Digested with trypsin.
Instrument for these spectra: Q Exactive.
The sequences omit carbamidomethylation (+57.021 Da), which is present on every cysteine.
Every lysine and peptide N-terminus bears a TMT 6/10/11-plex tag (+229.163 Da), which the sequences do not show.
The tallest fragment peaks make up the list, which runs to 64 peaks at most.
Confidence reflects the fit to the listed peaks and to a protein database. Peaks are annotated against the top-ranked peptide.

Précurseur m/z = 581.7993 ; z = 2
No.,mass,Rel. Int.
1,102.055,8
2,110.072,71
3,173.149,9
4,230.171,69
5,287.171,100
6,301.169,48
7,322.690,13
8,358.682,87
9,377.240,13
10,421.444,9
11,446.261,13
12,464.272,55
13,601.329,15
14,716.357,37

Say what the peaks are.
imm E at 102.055; imm H at 110.072; cleaved tag at 230.171; b4++ at 358.682; b1 at 377.240; b2-H2O at 446.261; b2 at 464.272; b3 at 601.329; b4 at 716.357

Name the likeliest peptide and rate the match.
FSHDVSEL - 0.98

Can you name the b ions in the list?
b1, b2, b3 and b4.